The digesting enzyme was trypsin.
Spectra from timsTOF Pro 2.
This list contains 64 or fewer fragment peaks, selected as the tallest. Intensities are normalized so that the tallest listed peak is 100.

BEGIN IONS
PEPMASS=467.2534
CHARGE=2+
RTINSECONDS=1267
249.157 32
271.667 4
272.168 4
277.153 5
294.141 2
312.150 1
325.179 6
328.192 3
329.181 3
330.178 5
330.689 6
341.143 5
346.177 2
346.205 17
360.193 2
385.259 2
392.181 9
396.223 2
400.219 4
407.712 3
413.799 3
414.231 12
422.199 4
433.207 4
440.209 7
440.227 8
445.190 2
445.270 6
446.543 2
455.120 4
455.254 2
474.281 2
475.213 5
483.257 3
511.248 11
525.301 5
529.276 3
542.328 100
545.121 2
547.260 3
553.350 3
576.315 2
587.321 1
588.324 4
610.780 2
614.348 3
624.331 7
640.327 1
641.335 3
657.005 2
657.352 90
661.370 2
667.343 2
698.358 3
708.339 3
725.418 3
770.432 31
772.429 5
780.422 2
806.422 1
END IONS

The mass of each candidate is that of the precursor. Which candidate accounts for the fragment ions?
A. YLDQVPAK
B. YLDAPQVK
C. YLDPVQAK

Candidate C, YLDPVQAK.

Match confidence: 99%
Matched peaks: 249.16 -> a2; 271.67 -> y5^2+; 277.15 -> b2; 329.18 -> y6^2+; 346.21 -> y3; 392.18 -> b3; 396.22 -> internal PVQA; 440.21 -> internal DPVQ; 445.27 -> y4; 525.30 -> y5-NH3; 542.33 -> y5; 640.33 -> y6-NH3; 657.35 -> y6; 698.36 -> b6-H2O; 770.43 -> y7